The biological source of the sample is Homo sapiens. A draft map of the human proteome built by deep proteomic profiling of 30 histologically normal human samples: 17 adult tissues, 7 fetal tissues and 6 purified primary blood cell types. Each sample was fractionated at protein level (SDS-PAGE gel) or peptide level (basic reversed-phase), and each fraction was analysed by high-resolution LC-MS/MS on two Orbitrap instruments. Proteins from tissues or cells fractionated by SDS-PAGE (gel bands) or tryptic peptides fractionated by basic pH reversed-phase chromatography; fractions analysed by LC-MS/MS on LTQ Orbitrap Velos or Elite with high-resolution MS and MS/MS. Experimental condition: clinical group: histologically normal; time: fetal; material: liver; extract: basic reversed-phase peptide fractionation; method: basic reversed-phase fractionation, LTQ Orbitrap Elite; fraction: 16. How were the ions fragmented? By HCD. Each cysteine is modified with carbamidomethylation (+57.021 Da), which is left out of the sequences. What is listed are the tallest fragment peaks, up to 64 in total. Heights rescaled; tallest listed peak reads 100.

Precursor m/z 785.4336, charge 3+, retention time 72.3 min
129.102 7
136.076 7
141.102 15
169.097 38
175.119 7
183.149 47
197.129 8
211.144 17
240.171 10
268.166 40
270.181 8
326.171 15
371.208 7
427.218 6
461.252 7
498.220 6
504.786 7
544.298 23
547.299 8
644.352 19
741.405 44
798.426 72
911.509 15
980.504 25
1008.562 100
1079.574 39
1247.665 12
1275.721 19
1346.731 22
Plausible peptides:
1. KASPSPTDPVVPAVPIGPPPAGFR, 90%
PTMs: none | Chemical formula: C109H172N28O30 | Theoretical neutral mass: 2353.2794 Da | Precursor error: -0.2 ppm | Explained intensity: 87% | Cleavages seen: 10 of 23 | Protein's organism: Homo sapiens | Measured neutral mass: 2353.279 Da
Assigned peaks:
129.102 7 unassigned
136.076 7 unassigned
141.102 15 PA-CO internal
169.097 38 PA internal
175.119 7 y1
183.149 47 PI-CO internal
197.129 8 PV internal
211.144 17 PI internal
240.171 10 unassigned
268.166 40 VPA internal
270.181 8 unassigned
326.171 15 unassigned
371.208 7 y7^2
427.218 6 unassigned
461.252 7 unassigned
498.220 6 PSPTD internal
504.786 7 y10^2
544.298 23 unassigned
547.299 8 y5
644.352 19 y6
741.405 44 y7
798.426 72 y8
911.509 15 y9
980.504 25 b10
1008.562 100 y10
1079.574 39 b11
1247.665 12 b13
1275.721 19 y13
1346.731 22 b14